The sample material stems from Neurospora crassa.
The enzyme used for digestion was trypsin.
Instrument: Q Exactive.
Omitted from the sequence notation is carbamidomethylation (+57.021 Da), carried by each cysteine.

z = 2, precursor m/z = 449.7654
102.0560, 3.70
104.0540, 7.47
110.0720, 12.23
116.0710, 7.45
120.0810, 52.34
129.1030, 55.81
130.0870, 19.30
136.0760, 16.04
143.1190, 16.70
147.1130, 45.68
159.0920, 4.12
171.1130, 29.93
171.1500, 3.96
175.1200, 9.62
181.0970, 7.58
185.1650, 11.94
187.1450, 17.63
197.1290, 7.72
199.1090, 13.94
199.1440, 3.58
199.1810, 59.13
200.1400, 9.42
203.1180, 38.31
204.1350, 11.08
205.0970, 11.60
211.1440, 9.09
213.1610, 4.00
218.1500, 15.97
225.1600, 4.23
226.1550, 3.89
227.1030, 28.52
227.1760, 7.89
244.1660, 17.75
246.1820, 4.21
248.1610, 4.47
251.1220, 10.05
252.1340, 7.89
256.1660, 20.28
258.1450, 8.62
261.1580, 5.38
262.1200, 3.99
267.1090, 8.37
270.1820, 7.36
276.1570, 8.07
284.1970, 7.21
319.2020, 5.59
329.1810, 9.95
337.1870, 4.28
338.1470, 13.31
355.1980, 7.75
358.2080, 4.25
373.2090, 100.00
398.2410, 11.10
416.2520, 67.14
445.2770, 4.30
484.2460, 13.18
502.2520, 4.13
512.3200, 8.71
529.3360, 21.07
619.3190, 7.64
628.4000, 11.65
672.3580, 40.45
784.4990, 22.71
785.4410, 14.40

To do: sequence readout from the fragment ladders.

Precursor record: m/z 449.7654 | charge 2+ | neutral mass 897.516 Da.

Beginning at water plus a proton (19.018), read the y ions from the C-terminus:
y1 147.1130: +128.0952 = K
y2 276.1570: +129.0440 = E
y3 373.2090: +97.0520 = P
y4 502.2520: +129.0430 = E
y6 672.3580: +170.1060 = possibly A + V, or G + L/I
y7 785.4410: +113.0830 = L/I
Taking the last y ion from MH+ leaves 113.08 = L/I

Starting from a proton (1.007), the b series reads from the N-terminus:
b2 227.1760: +226.1687 = tentatively L/I + L/I
b3 284.1970: +57.0210 = G

Across the two ladders, b 284.1970 to the complement of y 502.2520: 113.08 = L/I

The sequence assigned to this spectrum is ILGLEPEK, and its computed mass is 897.517 Da. The ladders do not distinguish L from I.

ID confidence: 0.99
Matched peaks: immonium E (102.06) | y1-H2O (129.10) | y1-NH3 (130.09) | y1 (147.11) | a2 (199.18) | b2 (227.18) | y2-H2O (258.15) | y2 (276.16) | b3 (284.20) | y3-H2O (355.20) | y3 (373.21) | y4-H2O (484.25) | y4 (502.25) | y6 (672.36) | y7 (785.44)